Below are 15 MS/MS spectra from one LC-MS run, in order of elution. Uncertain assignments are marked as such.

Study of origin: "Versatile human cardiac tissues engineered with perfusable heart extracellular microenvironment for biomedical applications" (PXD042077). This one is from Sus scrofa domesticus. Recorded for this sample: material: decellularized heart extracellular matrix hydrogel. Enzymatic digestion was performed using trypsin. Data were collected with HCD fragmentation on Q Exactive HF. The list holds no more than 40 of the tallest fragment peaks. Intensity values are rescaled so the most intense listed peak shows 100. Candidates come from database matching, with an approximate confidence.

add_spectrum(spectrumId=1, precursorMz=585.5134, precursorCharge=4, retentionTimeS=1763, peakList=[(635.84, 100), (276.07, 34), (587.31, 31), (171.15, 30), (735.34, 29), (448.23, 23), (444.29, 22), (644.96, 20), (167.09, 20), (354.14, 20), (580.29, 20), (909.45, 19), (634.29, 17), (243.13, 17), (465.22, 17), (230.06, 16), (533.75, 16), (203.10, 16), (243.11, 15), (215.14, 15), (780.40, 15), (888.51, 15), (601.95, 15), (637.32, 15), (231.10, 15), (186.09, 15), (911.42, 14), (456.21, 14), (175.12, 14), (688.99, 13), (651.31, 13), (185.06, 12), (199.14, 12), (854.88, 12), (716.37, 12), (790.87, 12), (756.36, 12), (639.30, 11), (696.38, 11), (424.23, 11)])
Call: C[Carbamidomethyl]DLELEANGRDHH[Carbamidomethyl]TADLC[Carbamidomethyl]R
Conf.: 60%
Next best: C[Carbamidomethyl]DLELEANGRDH[Carbamidomethyl]HTADLC[Carbamidomethyl]R, 10%
The doubt is over which residue is modified.
Fragment matches (first sequence): 276.07 is b2, 735.34 is y6, 448.23 is y3, 634.29 is y5, 465.22 is y7²⁺, 533.75 is y8²⁺, 243.11 is internal-ANG, 911.42 is y15²⁺, 456.21 is y7-H2O²⁺, 175.12 is y1, 854.88 is y14²⁺

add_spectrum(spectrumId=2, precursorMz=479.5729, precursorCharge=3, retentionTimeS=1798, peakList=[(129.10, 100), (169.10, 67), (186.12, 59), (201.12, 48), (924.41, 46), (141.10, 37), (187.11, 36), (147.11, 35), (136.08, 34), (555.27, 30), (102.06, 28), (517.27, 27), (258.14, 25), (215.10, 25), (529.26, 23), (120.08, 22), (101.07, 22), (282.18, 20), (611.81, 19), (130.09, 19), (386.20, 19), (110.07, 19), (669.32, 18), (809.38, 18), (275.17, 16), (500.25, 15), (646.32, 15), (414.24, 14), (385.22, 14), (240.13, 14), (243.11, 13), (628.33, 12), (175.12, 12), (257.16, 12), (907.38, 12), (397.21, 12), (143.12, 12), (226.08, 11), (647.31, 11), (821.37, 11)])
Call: VDLK[Carbamidomethyl]DYENQQK
Conf.: 70%
Next best: VDLKD[Carbamidomethyl]YENQQK, 5%
The doubt is over which residue is modified.
Fragment matches (first sequence): 129.10 is y1-H2O, 924.41 is y7, 187.11 is a2, 147.11 is y1, 136.08 is imm Y, 555.27 is y8²⁺, 102.06 is imm E, 517.27 is y4, 258.14 is y2-NH3, 215.10 is b2, 529.26 is internal-DLK[Carbamidomethyl]D, 101.07 is imm Q, 611.81 is y9²⁺, 130.09 is y1-NH3, 386.20 is y3-NH3, 669.32 is y10²⁺, 809.38 is y6, 275.17 is y2, 500.25 is y4-NH3, 646.32 is y5, 414.24 is internal-DLK[Carbamidomethyl], 385.22 is y3-H2O, 243.11 is internal-NQ, 628.33 is b5, 257.16 is y2-H2O, 907.38 is y7-NH3

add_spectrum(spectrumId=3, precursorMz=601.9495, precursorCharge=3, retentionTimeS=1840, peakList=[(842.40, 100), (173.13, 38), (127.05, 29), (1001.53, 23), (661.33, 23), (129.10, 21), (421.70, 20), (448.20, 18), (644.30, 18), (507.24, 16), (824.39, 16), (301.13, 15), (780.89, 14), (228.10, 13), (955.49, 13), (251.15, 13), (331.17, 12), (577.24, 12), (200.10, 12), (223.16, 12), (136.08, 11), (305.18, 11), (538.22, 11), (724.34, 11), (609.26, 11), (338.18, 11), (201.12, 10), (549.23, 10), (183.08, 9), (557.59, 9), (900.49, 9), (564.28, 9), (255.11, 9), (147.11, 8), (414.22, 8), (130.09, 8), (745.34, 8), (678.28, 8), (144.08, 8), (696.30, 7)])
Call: [Carbamidomethyl]-NTEFYHIPTHSDASK
Conf.: 75%
Fragment matches: 842.40 is y8, 129.10 is y1-H2O, 421.70 is y8²⁺, 448.20 is internal-FYH, 644.30 is y6, 507.24 is y5, 824.39 is y8-H2O, 301.13 is internal-YH, 955.49 is y9, 251.15 is internal-HI, 577.24 is internal-EFYH, 223.16 is internal-HI-CO, 136.08 is imm Y, 305.18 is y3, 538.22 is internal-PTHSD, 609.26 is internal-PTHSDA, 549.23 is b4, 255.11 is b2-H2O, 147.11 is y1, 414.22 is internal-YHI, 130.09 is y1-NH3, 745.34 is y7, 144.08 is a1

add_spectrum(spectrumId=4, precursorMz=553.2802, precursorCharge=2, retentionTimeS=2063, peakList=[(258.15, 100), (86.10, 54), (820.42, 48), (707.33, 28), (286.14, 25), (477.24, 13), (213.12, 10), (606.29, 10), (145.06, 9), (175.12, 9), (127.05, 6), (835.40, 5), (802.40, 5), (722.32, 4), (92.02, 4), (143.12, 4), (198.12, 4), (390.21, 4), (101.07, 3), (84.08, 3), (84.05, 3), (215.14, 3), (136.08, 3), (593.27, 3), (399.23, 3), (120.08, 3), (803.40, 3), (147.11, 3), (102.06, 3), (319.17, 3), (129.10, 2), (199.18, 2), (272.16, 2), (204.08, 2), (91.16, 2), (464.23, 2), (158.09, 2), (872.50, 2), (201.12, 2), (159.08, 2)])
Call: [Carbamidomethyl]-DILTESAGSR
Conf.: 65%
Fragment matches: 258.15 is a2, 86.10 is imm L/I, 820.42 is y8, 707.33 is y7, 286.14 is b2, 477.24 is y5, 606.29 is y6, 145.06 is a1, 175.12 is y1, 802.40 is y8-H2O, 390.21 is y4, 84.05 is imm E-H2O, 215.14 is internal-LT, 399.23 is b3, 803.40 is y8-NH3, 102.06 is imm E, 319.17 is y3, 158.09 is y1-NH3, 159.08 is internal-SA

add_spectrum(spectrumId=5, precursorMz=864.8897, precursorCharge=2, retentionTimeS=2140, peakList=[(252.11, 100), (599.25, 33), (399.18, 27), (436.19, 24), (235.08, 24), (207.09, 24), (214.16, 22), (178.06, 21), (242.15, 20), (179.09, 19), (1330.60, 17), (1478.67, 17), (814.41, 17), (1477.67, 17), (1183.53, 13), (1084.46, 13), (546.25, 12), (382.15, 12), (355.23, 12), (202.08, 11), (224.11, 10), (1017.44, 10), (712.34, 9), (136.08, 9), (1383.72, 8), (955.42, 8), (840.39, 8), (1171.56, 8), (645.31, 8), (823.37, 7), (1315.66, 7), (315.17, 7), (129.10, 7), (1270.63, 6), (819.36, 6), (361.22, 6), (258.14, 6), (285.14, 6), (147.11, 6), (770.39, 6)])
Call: [Carbamidomethyl]-GHFFVEDQIYC[Carbamidomethyl]EK
Conf.: 60%
Next best: GH[Carbamidomethyl]FFVEDQIYC[Carbamidomethyl]EK, 10%
The doubt is over which residue is modified.
Fragment matches (first sequence): 252.11 is b2, 599.25 is y4, 399.18 is b3, 436.19 is y3, 214.16 is internal-QI-CO, 242.15 is internal-QI, 1330.60 is y10, 1478.67 is y11+i, 1477.67 is y11, 1183.53 is y9, 1084.46 is y8, 546.25 is b4, 224.11 is a2, 1017.44 is b8, 712.34 is y5, 136.08 is imm Y, 955.42 is y7, 840.39 is y6, 645.31 is b5, 823.37 is y6-NH3, 129.10 is y1-H2O, 258.14 is y2-H2O, 285.14 is internal-HF, 147.11 is y1

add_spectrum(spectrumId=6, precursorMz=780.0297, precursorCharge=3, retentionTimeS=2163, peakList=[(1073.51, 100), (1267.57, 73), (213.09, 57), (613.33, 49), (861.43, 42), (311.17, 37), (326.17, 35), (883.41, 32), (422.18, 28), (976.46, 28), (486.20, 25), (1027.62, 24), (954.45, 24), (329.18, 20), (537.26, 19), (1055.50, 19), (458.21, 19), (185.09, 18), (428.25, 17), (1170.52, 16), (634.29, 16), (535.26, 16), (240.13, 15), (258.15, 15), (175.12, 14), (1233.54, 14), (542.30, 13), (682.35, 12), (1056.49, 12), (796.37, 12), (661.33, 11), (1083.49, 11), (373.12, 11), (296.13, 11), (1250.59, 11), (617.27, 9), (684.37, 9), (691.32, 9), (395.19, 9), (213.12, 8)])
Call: [Carbamidomethyl]-VTAVNAAGNSEPSEASNFISC[Carbamidomethyl]R
Conf.: 75%
Fragment matches: 1267.57 is y11, 613.33 is b6, 311.17 is b3-H2O, 883.41 is y7, 422.18 is y3, 954.45 is y8, 329.18 is b3, 185.09 is internal-PS, 428.25 is b4, 1170.52 is y10, 634.29 is y11²⁺, 535.26 is y4, 240.13 is b2-H2O, 258.15 is b2, 175.12 is y1, 542.30 is b5, 796.37 is y6, 1083.49 is y9, 684.37 is b7

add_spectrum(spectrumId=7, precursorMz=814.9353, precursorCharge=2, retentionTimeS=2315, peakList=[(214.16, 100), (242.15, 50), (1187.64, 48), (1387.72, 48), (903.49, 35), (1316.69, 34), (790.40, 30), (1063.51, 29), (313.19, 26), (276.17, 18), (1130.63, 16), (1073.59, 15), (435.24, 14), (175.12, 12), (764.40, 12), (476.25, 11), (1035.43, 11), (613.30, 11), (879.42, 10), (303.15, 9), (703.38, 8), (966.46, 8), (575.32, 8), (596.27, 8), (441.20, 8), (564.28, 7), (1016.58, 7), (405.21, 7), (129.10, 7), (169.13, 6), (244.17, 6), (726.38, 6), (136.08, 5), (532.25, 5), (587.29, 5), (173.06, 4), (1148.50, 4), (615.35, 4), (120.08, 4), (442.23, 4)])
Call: [Carbamidomethyl]-ALAEGGGILSQVAETR
Conf.: 65%
Fragment matches: 214.16 is a2, 242.15 is b2, 1187.64 is y12, 1387.72 is y14, 903.49 is y8, 1316.69 is y13, 790.40 is y7, 313.19 is b3, 276.17 is y2, 1130.63 is y11, 1073.59 is y10, 175.12 is y1, 476.25 is y4, 613.30 is b7, 703.38 is y6, 575.32 is y5, 1016.58 is y9, 405.21 is y3, 726.38 is b8, 442.23 is b4

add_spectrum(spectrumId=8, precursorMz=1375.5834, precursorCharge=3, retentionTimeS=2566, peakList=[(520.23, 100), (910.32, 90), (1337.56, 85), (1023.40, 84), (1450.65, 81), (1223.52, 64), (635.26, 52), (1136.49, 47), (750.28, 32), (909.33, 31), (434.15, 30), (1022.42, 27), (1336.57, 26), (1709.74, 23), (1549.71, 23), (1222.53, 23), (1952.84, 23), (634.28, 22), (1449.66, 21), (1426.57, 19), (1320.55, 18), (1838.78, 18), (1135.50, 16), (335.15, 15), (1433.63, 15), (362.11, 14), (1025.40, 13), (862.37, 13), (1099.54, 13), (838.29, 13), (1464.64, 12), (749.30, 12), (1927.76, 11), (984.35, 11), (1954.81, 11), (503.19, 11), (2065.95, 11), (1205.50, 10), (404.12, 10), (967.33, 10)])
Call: C[Carbamidomethyl]IC[Carbamidomethyl]NSGYEVDSTGKNC[Carbamidomethyl]VDINEC[Carbamidomethyl]VLNSLLC[Carbamidomethyl]DN[Deamidated]GQC[Carbamidomethyl]R
Conf.: 90%
Elemental formula: C162H262N50O64S6
Bond coverage: 16 of 34
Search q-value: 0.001
Fragment matches: 520.23 is y4, 910.32 is y7, 1337.56 is y11, 1023.40 is y8, 1450.65 is y12, 1223.52 is y10, 635.26 is y5, 1136.49 is y9, 750.28 is y6, 434.15 is b3, 1709.74 is y14, 1549.71 is y13, 1952.84 is y16, 1320.55 is y11-NH3, 1838.78 is y15, 335.15 is y2, 1433.63 is y12-NH3, 362.11 is internal-C[Carbamidomethyl]NS, 838.29 is b7-NH3, 1927.76 is b17-NH3, 984.35 is b8, 503.19 is internal-NEC[Carbamidomethyl]V, 1205.50 is y10-H2O, 404.12 is internal-NEC[Carbamidomethyl], 967.33 is b8-NH3

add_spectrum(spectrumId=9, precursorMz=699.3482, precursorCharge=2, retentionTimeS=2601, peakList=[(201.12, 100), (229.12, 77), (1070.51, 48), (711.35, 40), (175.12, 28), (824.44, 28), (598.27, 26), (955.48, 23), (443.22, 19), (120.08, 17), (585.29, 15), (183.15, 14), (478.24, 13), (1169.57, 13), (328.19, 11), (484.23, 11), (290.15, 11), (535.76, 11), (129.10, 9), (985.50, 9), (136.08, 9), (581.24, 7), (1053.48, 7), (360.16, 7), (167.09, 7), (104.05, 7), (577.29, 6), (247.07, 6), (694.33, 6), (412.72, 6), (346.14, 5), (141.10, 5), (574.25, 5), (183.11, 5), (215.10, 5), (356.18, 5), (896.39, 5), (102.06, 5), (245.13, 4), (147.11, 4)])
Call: DLVDMLLNH[Carbamidomethyl]DR
Conf.: 75%
Fragment matches: 201.12 is a2, 229.12 is b2, 1070.51 is y8, 711.35 is y5, 175.12 is y1, 824.44 is y6, 598.27 is y4, 955.48 is y7, 443.22 is b4, 585.29 is y9²⁺, 478.24 is y7²⁺, 1169.57 is y9, 328.19 is b3, 484.23 is y3, 290.15 is y2, 535.76 is y8²⁺, 581.24 is y4-NH3, 1053.48 is y8-NH3, 360.16 is internal-DML, 104.05 is imm M, 247.07 is internal-DM, 694.33 is y5-NH3, 412.72 is y6²⁺, 346.14 is internal-VDM, 574.25 is b5, 215.10 is internal-VD, 356.18 is y5²⁺, 245.13 is internal-ML

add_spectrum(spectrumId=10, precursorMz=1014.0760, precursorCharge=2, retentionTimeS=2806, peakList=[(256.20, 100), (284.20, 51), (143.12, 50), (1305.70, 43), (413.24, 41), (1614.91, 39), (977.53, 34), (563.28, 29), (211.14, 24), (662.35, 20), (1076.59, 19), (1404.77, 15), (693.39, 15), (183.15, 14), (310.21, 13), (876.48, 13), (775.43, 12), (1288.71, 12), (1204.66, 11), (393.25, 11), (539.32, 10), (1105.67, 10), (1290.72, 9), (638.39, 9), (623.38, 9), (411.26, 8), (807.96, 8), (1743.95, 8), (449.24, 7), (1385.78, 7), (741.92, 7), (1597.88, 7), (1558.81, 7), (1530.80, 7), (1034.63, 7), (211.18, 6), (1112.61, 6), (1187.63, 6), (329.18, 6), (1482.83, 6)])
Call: [Carbamidomethyl]-LLEPLVTQVTTLVNTNSK
Conf.: 70%
Fragment matches: 256.20 is a2, 284.20 is b2, 143.12 is a1, 1305.70 is y12, 413.24 is b3, 1614.91 is y15, 977.53 is y9, 563.28 is y5, 211.14 is internal-PL, 662.35 is y6, 1076.59 is y10, 1404.77 is y13, 183.15 is internal-PL-CO, 310.21 is internal-PLV, 876.48 is y8, 775.43 is y7, 1204.66 is y11, 539.32 is internal-PLVTQ, 638.39 is internal-PLVTQV, 623.38 is b5, 411.26 is internal-PLVT, 807.96 is y15²⁺, 1743.95 is y16, 449.24 is y4, 1597.88 is y15-NH3, 1187.63 is y11-NH3, 329.18 is internal-VTQ

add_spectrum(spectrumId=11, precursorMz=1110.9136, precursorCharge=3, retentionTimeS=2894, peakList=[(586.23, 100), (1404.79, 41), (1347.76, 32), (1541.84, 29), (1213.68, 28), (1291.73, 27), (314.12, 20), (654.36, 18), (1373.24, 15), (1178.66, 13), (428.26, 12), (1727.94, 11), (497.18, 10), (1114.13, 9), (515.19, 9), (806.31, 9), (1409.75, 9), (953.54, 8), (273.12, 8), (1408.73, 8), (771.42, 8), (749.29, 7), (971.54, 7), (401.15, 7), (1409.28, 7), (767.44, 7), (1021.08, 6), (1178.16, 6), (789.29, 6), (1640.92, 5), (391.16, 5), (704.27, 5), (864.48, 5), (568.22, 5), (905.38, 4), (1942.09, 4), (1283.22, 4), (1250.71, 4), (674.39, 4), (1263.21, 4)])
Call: C[Pyro-carbamidomethyl]VASNAYGVAQSVVTLSVHGPPTVSVLPEGPVR
Conf.: 70%
Fragment matches: 586.23 is b6, 1404.79 is y14, 1347.76 is y13, 1541.84 is y15, 1213.68 is y24²⁺, 1291.73 is y26²⁺, 314.12 is b3, 654.36 is y6, 1373.24 is y27²⁺, 1178.66 is y23²⁺+i, 428.26 is y4, 1727.94 is y17, 497.18 is b5-H2O, 1114.13 is y22²⁺, 515.19 is b5, 806.31 is b8, 953.54 is y9, 273.12 is internal-ASN, 771.42 is y15²⁺, 749.29 is b7, 971.54 is y19²⁺, 401.15 is b4, 767.44 is y7, 1021.08 is y20²⁺, 1178.16 is y23²⁺, 789.29 is b8-NH3, 1640.92 is y16, 864.48 is y17²⁺, 568.22 is b6-H2O, 905.38 is b9, 1942.09 is y19, 1250.71 is y12, 674.39 is y13²⁺, 1263.21 is y25²⁺

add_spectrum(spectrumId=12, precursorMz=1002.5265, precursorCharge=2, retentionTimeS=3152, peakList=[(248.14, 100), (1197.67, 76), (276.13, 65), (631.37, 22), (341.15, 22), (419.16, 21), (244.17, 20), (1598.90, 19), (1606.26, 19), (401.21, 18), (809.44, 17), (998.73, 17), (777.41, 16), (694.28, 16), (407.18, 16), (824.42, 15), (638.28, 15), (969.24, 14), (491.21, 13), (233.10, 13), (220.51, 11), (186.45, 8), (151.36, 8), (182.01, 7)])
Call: [Carbamidomethyl]-AFMTADLPNELIELLEK
Conf.: 40%
Fragment matches: 248.14 is a2, 1197.67 is y10, 276.13 is b2, 631.37 is y5, 341.15 is internal-PNE, 419.16 is internal-MTAD, 401.21 is internal-TADL, 694.28 is b6, 407.18 is b3, 233.10 is internal-MT

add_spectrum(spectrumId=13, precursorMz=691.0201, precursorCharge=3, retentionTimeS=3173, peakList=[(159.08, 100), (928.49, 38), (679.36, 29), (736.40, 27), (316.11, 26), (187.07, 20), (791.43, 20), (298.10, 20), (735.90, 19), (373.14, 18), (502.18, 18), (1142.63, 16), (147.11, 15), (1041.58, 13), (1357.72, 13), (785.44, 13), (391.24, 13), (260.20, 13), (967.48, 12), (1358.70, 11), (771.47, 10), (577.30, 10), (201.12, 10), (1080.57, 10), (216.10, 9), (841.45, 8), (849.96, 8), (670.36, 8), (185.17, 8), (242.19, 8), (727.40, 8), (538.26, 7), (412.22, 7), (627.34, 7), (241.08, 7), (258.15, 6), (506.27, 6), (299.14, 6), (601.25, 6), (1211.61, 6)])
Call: [Carbamidomethyl]-DAEEVISQTIHTIADMIK
Conf.: 40%
Next best: DAE[Carbamidomethyl]EVISQTIHTIADMIK, 25%; DAEE[Carbamidomethyl]VISQTIHTIADMIK, 5%
The doubt is over which residue is modified.
Fragment matches (first sequence): 159.08 is internal-AD-CO, 928.49 is y8, 679.36 is y12²⁺, 736.40 is y13²⁺+i, 187.07 is internal-AD, 791.43 is y7, 735.90 is y13²⁺, 373.14 is b3, 502.18 is b4, 1142.63 is y10, 147.11 is y1, 1041.58 is y9, 1357.72 is y12, 785.44 is y14²⁺, 391.24 is y3, 260.20 is y2, 577.30 is y5, 201.12 is internal-IS, 216.10 is a2, 841.45 is y15-NH3²⁺, 849.96 is y15²⁺, 670.36 is y12-H2O²⁺, 242.19 is y2-H2O, 727.40 is y13-NH3²⁺, 627.34 is y11-NH3²⁺, 506.27 is y4, 601.25 is b5

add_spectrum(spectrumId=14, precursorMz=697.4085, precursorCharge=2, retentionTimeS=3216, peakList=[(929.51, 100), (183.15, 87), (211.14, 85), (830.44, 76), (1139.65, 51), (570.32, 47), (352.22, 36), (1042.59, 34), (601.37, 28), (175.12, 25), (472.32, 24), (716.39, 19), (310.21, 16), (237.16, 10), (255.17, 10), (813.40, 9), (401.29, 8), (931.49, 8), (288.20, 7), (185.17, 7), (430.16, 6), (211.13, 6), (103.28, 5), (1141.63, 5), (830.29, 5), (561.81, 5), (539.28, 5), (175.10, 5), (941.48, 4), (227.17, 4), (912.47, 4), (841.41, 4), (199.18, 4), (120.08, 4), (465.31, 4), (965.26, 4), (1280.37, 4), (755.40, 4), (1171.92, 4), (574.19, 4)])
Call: [Formyl]-LLPLVNDEALIR
Conf.: 85%
Elemental formula: C63H108N16O19
Bond coverage: 10 of 11
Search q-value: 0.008
Fragment matches: 929.51 is y8, 183.15 is internal-LP-CO, 211.14 is internal-LP, 830.44 is y7, 1139.65 is y10, 570.32 is y10²⁺, 352.22 is b3, 1042.59 is y9, 601.37 is y5, 175.12 is y1, 472.32 is y4, 716.39 is y6, 310.21 is internal-PLV, 237.16 is b2-H2O, 255.17 is b2, 813.40 is y7-NH3, 401.29 is y3, 288.20 is y2, 430.16 is internal-NDEA, 561.81 is y10-NH3²⁺, 539.28 is internal-PLVND, 227.17 is a2

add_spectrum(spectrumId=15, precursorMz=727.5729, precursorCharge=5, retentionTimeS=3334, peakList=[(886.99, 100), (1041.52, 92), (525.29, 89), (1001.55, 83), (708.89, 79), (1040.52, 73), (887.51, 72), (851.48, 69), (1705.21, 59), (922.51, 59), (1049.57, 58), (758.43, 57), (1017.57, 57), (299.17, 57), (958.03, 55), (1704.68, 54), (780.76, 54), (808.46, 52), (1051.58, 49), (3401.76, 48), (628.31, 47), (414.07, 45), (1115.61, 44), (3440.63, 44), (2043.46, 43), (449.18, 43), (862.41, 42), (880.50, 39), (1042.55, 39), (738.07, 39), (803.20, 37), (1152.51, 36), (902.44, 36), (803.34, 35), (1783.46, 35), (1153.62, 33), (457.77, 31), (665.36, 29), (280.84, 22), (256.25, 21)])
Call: AC[Carbamidomethyl]QAATDDSELLQQVSAAASVVSQALHDLLQHVR selected as M+2
Conf.: 85%
Elemental formula: C152H251N47O54S
Bond coverage: 9 of 33
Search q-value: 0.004
Fragment matches: 886.99 is y16²⁺, 1001.55 is y19²⁺, 708.89 is y12²⁺, 851.48 is y15²⁺, 922.51 is y17²⁺, 758.43 is y13²⁺, 1017.57 is y8, 958.03 is y18²⁺, 3440.63 is b33-NH3, 880.50 is y7